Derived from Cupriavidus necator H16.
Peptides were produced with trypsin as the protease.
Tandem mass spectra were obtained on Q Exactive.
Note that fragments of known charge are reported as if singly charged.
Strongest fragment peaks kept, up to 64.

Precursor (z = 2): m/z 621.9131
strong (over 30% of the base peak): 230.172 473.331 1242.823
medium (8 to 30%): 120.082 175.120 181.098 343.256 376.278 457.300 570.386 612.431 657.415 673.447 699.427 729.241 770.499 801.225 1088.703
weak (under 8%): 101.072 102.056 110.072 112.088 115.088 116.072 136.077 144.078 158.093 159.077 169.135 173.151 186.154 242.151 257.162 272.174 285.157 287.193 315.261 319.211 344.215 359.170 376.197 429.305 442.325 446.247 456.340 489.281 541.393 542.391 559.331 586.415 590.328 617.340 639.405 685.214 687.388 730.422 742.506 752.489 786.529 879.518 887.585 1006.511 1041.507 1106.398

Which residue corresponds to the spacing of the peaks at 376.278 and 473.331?
With a residue mass of 97.053, proline (P) matches the gap of 97.053.

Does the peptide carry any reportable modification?
Yes, the peptide bears a TMT 6/10/11-plex tag on the N-terminus and a TMT 6/10/11-plex tag on K8.

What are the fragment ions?
1242.823: precursor | 230.172: whole tag | 473.331: y2 | 570.386: b4 | 657.415: b5 | 376.278: y1 | 457.300: b3 | 770.499: b6 | 673.447: y4 | 429.305: a3 | 344.215: b2 | 639.405: b5-H2O | 542.391: a4 | 742.506: a6 | 752.489: b6-H2O | 786.529: y5 | 586.415: y3 | 287.193: b1

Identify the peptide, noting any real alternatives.
[TMT6plex]-GGLLSLPK[TMT6plex] - 0.99

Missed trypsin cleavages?
Zero missed sites.